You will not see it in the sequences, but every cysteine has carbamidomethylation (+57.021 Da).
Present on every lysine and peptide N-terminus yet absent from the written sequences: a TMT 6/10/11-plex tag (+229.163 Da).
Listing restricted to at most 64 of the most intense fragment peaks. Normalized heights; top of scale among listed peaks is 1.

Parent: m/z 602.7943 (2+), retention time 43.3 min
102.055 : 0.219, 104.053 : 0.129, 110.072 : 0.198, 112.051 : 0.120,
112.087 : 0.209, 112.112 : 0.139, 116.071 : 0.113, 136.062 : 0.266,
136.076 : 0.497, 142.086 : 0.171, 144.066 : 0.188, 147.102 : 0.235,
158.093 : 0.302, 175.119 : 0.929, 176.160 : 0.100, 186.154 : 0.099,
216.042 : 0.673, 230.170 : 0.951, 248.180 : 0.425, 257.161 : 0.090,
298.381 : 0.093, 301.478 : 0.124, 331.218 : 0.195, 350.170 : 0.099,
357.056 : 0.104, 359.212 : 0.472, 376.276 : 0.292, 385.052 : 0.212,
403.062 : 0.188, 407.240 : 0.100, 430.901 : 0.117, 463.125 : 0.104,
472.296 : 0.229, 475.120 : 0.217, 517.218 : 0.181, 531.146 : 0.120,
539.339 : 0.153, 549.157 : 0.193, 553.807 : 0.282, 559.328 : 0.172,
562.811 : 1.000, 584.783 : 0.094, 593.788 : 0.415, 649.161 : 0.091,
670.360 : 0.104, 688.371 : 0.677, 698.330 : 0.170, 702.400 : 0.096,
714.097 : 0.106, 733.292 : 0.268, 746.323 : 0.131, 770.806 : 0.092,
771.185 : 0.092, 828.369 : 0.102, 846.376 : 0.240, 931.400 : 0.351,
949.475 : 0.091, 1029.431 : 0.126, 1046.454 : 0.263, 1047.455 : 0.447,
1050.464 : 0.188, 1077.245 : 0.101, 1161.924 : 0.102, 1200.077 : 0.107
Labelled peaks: y1 = 175.119, y3 = 517.218, y5 = 733.292, y6 = 846.376, b1 = 359.212, b2 = 472.296, b3 = 559.328, b4 = 688.371, b5 = 931.400, y1-NH3 = 158.093, y2-NH3 = 257.161, y6-H2O = 828.369, b4-H2O = 670.360, a1 = 331.218, precursor-H3PO4++ = 553.807, precursor-H2O++ = 593.788, immonium E = 102.055, immonium R-NH3 = 112.087, immonium Y = 136.076, immonium Y(ph) = 216.042, intact tag = 230.170
Best candidate: ELSEY(ph)VR, secure
Modified residues: phosphorylation on Y5
Error: +0.1 ppm
Matched intensity: 50%
Organism: Homo sapiens
Residues the ladder does not order: none

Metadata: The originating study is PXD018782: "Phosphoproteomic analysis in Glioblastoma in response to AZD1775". Source species: Homo sapiens. Conditions of this sample: strain: patient-derived xenograft line GBM84; material: glioblastoma xenograft tumour tissue; health: glioblastoma; method: TMT6plex labelling. The peptides result from digestion with trypsin. Peptide fragmentation: HCD.